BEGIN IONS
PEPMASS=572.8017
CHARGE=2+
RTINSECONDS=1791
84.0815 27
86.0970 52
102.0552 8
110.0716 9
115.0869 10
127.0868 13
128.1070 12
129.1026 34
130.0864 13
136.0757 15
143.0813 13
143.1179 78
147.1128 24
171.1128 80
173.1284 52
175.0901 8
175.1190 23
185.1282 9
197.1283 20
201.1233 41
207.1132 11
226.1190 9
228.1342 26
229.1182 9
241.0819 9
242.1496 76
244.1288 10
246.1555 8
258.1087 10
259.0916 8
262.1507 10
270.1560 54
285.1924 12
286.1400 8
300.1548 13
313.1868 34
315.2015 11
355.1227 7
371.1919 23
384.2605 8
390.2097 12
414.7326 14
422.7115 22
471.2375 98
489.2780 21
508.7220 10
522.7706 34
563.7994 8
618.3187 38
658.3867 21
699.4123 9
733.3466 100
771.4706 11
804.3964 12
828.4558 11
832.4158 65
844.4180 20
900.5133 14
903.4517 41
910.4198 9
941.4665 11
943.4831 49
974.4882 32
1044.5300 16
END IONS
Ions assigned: 733.3466 [y6], 171.1128 [b2], 143.1179 [a2], 242.1496 [b3], 832.4158 [y7], 86.0970 [imm L/I], 903.4517 [y8], 201.1233 [int. EV-28], 618.3187 [y5], 313.1868 [b4], 974.4882 [y9], 228.1342 [int. VQ], 175.1190 [y1], 489.2780 [y4], 143.0813 [int. AA], 390.2097 [y3], 285.1924 [a4], 262.1507 [y2], 115.0869 [int. AA-28], 229.1182 [int. EV], 185.1282 [int. LA], 102.0552 [imm E], 286.1400 [int. AVD], 563.7994 [p-18^2+]
Top hit: GLAAVDEVQSR
Confidence: very strong
Mods: none
Error: +0.4 ppm
Intensity explained: 51%
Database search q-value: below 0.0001
Residues whose order the peaks leave open: G1-L2

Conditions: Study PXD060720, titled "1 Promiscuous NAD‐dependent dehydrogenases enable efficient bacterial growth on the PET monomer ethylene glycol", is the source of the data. The biological source of the sample is Paracoccus denitrificans SD1. Proteins were proteolysed with trypsin. Which instrument and fragmentation? Orbitrap Exploris 480 and HCD.